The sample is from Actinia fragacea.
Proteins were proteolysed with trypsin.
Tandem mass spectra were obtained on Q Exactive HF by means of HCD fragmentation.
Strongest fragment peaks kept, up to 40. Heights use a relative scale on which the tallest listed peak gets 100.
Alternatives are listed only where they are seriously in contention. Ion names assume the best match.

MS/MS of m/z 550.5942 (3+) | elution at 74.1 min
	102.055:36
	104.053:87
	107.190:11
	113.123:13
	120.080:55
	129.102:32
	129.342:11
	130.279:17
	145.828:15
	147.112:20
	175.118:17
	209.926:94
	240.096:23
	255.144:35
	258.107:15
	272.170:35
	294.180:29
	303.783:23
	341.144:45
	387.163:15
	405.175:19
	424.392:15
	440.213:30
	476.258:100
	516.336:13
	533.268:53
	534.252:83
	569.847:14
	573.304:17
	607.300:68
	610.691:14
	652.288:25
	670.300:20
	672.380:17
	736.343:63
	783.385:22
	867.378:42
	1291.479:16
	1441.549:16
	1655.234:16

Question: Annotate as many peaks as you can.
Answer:
y1 +R: 175.12
y2 +P: 272.17
y4 +GF: 476.26
y5 +M: 607.30
y6 +E: 736.34
y7 +M: 867.38
b3 +PNE: 341.14
b4 +V: 440.21
b6 +ET: 670.30
b7 +L: 783.39
y2-NH3: 255.14
b6-H2O: 652.29
Imm-E: 102.06
Imm-M: 104.05
Imm-F: 120.08

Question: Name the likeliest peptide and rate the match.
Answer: PNEVETLMEMGFPR [firm]

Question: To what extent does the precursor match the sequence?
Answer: By calculation the m/z is 550.5936, which means an error of +1.1 ppm.

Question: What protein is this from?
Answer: UBX domain-containing protein 1-A-like (LOC116294357, A0A6P8HQG7, Actinia tenebrosa), residues 2 to 15.